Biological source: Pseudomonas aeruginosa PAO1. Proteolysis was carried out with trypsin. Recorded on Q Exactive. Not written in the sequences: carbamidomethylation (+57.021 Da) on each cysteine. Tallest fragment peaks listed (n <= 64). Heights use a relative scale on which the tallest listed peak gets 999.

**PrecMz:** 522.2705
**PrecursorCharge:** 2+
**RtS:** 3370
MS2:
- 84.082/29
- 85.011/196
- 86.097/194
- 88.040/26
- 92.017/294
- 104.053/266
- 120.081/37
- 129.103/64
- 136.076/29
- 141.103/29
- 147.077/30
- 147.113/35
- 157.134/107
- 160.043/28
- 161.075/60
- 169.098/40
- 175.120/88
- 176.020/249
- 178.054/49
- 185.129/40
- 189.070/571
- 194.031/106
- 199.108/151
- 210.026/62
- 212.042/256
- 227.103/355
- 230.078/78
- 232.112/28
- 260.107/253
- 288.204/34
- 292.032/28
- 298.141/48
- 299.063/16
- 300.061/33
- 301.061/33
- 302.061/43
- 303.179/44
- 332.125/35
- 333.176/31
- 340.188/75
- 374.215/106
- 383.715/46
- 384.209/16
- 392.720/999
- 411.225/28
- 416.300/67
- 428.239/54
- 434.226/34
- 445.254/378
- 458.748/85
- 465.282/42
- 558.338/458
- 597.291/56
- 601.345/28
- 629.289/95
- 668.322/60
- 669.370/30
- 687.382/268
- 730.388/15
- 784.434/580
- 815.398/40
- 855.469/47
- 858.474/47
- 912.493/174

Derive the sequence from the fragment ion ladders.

Precursor m/z = 522.2705, charge = 2+, neutral mass = 1042.526 Da.

y ladder as read from the C-terminus, with water plus a proton (19.018) as the base:
y1 175.120: +156.102 = R
y2 303.179: +128.059 = Q
y3 374.215: +71.036 = A
y4 445.254: +71.039 = A
y5 558.338: +113.084 = L/I
y6 687.382: +129.044 = E
y7 784.434: +97.052 = P
y8 855.469: +71.035 = A
y9 912.493: +57.024 = G
How far from the last y ion to MH+? 131.04 = M

Reading the b ions from the N-terminus, with a proton (1.007) as the start:
b2 189.070: +188.063 = a gap consistent with G + M, or S + T
b3 260.107: +71.037 = A

We match the spectrum to MGAPEIAAQR, calculated mass 1042.523 Da. These steps cannot tell L from I.

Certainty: confident, 99%
Peaks accounted for: immonium L/I at 86.097, immonium M at 104.053, int(AP-28) at 141.103, int(IA-28) at 157.134, a2 at 161.075, int(AP) at 169.098, y1 at 175.120, int(IA) at 185.129, b2 at 189.070, int(PE-28) at 199.108, int(PE) at 227.103, a3 at 232.112, b3 at 260.107, int(APE) at 298.141, y2 at 303.179, int(PEI) at 340.188, y3 at 374.215, y7-18^2 at 383.715, y7-17^2 at 384.209, y7^2 at 392.720, int(APEI) at 411.225, y8^2 at 428.239, y4 at 445.254, y5 at 558.338, y6-18 at 669.370, y6 at 687.382, y7 at 784.434, y8 at 855.469, y9 at 912.493